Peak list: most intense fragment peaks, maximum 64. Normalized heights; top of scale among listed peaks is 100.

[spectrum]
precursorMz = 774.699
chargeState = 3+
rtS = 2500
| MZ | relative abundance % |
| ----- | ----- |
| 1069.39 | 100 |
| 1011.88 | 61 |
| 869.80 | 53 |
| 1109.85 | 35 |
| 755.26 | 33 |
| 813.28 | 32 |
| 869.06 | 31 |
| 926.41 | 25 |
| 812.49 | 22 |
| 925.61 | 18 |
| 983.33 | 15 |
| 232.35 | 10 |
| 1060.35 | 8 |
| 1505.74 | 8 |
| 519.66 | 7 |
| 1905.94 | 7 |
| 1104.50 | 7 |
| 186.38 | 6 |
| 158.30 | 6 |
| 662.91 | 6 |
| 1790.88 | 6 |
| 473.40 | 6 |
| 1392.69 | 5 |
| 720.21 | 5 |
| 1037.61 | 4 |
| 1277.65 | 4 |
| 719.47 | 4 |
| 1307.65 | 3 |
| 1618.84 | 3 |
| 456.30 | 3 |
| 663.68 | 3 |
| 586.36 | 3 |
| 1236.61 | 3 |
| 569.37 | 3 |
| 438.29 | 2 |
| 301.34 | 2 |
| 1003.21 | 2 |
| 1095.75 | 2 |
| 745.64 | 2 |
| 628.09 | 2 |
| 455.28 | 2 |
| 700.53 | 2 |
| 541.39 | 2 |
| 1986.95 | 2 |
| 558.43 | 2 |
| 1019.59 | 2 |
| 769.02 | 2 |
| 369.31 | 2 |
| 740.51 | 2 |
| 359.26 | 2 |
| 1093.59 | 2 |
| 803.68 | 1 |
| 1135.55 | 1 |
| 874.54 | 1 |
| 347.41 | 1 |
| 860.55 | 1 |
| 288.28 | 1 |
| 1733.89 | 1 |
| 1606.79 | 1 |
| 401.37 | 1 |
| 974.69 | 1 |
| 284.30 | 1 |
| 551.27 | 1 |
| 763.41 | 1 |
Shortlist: {"NADGDIIDALATDYERLEDGR": "99%"}
Mods: none | Elemental formula: C96H152N28O39 | Calculated mass: 2321.0771 Da | Backbone bonds with an ion: 13 of 20 | Neutral mass: 2321.075 Da | Stretches of unproven order: A11-D13, Y14-R16, L17-D19, G20-R21
Fragment annotation:
y2	232.35
y8	1037.61
y8++	519.66
y11++	662.91
y12++	719.47
y13++	755.26
y14++	812.49
y15++	869.06
y16++	925.61
y17++	983.33
y18++	1011.88
y19++	1069.39
y20++	1104.50
b2	186.38
b3	301.34
b5	473.40
b6	586.36
b16	1733.89
y10-NH3	1236.61
y11-NH3	1307.65
y19-H2O++	1060.35
b5-NH3	456.30
b6-NH3	569.37

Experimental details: Sample conditions: run type: fraction series; organism: Candidatus Nanohaloarchaeum antarcticus with Halorubrum lacusprofundi (enrichment co-culture); material: cells (whole cell protein extract); extract: SDS-PAGE gel slice, in-gel trypsin digest; fraction: gel slice 52-95 kDa. The digestion used trypsin. Spectra from Orbitrap Fusion Lumos. Fragment tolerance: 0.5 m/z.